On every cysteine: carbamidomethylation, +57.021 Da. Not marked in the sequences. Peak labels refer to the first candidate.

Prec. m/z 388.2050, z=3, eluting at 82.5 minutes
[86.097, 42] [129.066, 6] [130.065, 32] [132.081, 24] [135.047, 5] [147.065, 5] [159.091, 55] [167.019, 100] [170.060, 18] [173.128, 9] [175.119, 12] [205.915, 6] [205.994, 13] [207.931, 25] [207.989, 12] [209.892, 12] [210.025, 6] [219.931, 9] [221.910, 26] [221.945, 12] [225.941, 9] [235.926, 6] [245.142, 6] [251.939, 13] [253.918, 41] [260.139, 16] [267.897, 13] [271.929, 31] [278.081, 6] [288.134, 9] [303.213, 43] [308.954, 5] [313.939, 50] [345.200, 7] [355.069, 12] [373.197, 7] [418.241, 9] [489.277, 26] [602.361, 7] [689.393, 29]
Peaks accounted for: 175.119 is y1 +R; 303.213 is y2 +K; 418.241 is y3 +D; 489.277 is y4 +A; 245.142 is y4++; 602.361 is y5 +I; 689.393 is y6 +S; 345.200 is y6++; 288.134 is b2 +WT; 260.139 is a2; 86.097 is Imm-L/I; 159.091 is Imm-W
Likeliest peptide: WTWSIADKR
Posterior probability: 0.99
Formula: C54H79N15O14 | Calculated monoisotopic mass: 1161.5931 Da | Intensity explained: 34% | Protein match: Very long chain fatty acid elongase 4 (ELOVL4, Q9GZR5)

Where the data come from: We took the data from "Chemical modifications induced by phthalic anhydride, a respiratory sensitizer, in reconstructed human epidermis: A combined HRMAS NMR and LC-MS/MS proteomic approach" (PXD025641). Biological source: Homo sapiens. Experimental condition: material: reconstructed human epidermis. enzyme=trypsin. What were the spectra measured on? Q Exactive HF.